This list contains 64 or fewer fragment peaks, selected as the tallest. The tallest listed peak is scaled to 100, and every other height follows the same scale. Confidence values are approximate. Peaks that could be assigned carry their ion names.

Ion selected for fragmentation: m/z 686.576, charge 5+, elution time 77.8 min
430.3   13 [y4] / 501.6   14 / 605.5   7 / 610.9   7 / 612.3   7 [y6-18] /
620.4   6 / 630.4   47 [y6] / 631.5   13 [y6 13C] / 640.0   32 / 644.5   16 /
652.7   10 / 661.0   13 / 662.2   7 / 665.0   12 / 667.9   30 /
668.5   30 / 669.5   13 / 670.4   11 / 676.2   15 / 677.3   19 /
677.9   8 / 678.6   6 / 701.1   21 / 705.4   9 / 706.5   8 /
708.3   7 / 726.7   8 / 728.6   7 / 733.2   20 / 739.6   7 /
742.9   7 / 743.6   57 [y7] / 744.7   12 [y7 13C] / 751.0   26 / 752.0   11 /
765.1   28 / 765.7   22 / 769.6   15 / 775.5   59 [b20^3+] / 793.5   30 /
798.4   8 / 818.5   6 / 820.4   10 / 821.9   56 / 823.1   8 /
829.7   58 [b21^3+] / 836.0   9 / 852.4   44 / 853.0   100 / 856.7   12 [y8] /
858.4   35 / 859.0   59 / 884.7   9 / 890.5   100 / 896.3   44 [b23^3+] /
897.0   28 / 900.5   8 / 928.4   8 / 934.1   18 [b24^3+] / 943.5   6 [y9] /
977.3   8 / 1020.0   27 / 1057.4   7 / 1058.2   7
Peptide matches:
  MKDVLQITPHEIKDTLIEM[Oxidation]AYSLIEAGLIK	0.55
  M[Oxidation]KDVLQITPHEIKDTLIEMAYSLIEAGLIK	0.35
Precursor neutral mass: 3427.844 Da

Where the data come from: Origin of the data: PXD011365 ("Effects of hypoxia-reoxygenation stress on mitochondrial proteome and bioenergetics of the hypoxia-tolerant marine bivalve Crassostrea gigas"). The sample derives from Magallana gigas. Recorded for this sample: material: gill mitochondria. Digested with trypsin. Precursor fragmentation: CID. Low-resolution MS/MS; allow 0.5 m/z on fragment masses.